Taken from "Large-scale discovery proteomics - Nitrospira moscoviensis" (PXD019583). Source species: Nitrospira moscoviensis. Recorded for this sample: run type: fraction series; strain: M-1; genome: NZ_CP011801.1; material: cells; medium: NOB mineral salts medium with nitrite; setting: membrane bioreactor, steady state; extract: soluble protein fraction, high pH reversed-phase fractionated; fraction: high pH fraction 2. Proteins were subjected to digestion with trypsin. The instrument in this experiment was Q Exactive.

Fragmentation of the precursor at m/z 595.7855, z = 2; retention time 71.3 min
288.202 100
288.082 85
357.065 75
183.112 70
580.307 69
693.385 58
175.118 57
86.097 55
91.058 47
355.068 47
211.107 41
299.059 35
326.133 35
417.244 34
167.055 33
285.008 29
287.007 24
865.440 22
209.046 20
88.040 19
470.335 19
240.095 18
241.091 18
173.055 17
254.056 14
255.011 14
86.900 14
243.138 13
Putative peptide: (pyro)-QVDGDLYEIR - 0.99
Modifications: cyclisation to pyroglutamate on the N-terminus; Formula: C52H79N13O19; Calculated mass: 1189.5615 Da; Mass error: -4.3 ppm; Bond coverage: 7 of 9; Species: Nitrospira moscoviensis
What each peak is: imm. L/I at 86.097, imm. D at 88.040, int(DG) at 173.055, y_1+ at 175.118, a_2+ at 183.112, b_2+ at 211.107, int(DGD) at 288.082, y_2+ at 288.202, b_3+ at 326.133, y_3+ at 417.244, y_4+ at 580.307, y_5+ at 693.385, y_7+ at 865.440